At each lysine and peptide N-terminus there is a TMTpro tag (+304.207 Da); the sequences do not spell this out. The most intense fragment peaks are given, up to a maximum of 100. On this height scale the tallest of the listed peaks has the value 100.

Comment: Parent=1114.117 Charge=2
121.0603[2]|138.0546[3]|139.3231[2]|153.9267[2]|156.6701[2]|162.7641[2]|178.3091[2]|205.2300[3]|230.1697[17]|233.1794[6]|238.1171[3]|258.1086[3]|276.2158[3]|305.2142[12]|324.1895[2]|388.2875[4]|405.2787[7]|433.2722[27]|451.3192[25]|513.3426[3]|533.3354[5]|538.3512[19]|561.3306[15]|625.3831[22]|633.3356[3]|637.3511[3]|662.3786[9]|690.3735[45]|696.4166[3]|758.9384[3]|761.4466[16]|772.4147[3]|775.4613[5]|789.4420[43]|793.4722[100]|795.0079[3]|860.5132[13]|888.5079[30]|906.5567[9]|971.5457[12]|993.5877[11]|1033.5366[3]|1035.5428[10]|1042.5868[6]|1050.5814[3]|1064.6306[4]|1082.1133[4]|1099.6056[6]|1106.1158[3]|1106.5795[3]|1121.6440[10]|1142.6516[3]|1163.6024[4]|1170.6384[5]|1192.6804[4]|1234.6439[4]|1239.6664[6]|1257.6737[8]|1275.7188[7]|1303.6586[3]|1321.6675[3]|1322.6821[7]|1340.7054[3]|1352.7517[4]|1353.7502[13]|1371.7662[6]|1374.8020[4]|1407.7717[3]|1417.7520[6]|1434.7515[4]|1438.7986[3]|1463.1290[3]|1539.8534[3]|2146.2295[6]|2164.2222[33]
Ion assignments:
451.32 y1
538.35 y2
625.38 y3
696.42 y4
793.47 y5
906.56 y6
993.59 y7
1064.63 y8
1121.64 y9
1192.68 y10
1438.80 y12
433.27 b1
561.33 b2
690.37 b3
789.44 b4
888.51 b5
1035.54 b6
1106.58 b7
1163.60 b8
1234.64 b9
1321.67 b10
1434.75 b11
775.46 y5-H2O
1275.72 y11-CH4SO
1322.68 y11-NH3
772.41 b4-NH3
971.55 b6-CH4SO
1042.59 b7-CH4SO
1099.61 b8-CH4SO
1170.64 b9-CH4SO
1257.67 b10-CH4SO
1303.66 b10-H2O
405.28 a1
533.34 a2
662.38 a3
761.45 a4
860.51 a5
1082.11 precursor-CH4SO(2+)
258.11 int. QE
305.21 cleaved tag
Hits:
* QQEVVM(+15.99)AGASLPASSK (0.99)
PTMs: oxidation on M6; Calculated monoisotopic mass: 2226.2175 Da; Explained intensity: 76%; Cleavages seen: 15 of 15; From protein: Golgi resident protein GCP60 (Acbd3, Q8BMP6); Measured neutral mass: 2226.219 Da; Residues the ladder does not order: none

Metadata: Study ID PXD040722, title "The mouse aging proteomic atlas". The sample was sourced from Mus musculus. Digestion enzyme: trypsin. The measurements were made on Orbitrap Fusion Lumos.